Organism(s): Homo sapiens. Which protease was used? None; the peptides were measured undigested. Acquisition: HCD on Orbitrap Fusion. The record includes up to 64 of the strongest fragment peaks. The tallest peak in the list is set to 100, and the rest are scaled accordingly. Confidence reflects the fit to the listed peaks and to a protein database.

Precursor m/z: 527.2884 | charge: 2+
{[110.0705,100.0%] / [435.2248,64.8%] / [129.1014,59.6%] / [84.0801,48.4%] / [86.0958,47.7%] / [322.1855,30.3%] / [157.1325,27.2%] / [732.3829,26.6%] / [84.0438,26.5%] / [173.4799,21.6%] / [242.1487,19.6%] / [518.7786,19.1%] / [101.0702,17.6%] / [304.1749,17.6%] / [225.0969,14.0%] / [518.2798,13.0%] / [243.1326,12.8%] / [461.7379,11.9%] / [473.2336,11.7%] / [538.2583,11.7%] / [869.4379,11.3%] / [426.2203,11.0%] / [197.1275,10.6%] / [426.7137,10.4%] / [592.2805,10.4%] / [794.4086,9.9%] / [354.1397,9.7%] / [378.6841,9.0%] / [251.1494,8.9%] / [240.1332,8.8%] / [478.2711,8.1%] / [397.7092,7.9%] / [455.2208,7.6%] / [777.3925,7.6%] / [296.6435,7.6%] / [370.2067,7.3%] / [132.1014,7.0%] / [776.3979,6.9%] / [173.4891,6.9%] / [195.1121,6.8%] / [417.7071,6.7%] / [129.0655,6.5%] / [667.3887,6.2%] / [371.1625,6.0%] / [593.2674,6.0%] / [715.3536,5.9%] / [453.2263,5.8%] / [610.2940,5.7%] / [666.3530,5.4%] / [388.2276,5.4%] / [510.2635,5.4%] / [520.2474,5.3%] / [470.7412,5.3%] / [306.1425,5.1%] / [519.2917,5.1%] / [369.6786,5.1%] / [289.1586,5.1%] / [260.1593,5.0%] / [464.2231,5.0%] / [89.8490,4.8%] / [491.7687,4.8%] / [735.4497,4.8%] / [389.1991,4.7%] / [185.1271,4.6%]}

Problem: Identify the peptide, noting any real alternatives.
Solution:
#1 ALHSEKQQI (prob. 0.99)

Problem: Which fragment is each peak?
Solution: y1 at 132.1014, y2 at 260.1593, y6 at 732.3829, y7 at 869.4379, y7^2 at 435.2248, y8^2 at 491.7687, b2 at 185.1271, b3 at 322.1855, b5 at 538.2583, b6 at 666.3530, b7 at 794.4086, b7^2 at 397.7092, b8^2 at 461.7379, y2-H2O at 242.1487, y2-NH3 at 243.1326, y3-H2O at 370.2067, y6-NH3 at 715.3536, y7-H2O^2 at 426.2203, y7-NH3^2 at 426.7137, b3-H2O at 304.1749, b5-H2O at 520.2474, b7-H2O at 776.3979, b7-NH3^2 at 389.1991, b8-NH3^2 at 453.2263, a2 at 157.1325, a5 at 510.2635, prec-H2O^2 at 518.2798, internal HS at 225.0969, internal LH at 251.1494, internal HSE at 354.1397, internal SEKQ at 473.2336, imm E-H2O at 84.0438, imm K-NH3 at 84.0801, imm L/I at 86.0958, imm Q at 101.0702, imm H at 110.0705

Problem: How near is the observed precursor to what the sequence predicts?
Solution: Expected m/z 527.2880; deviation +0.7 ppm.

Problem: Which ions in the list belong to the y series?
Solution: y1, y2, y6, y7 and y8.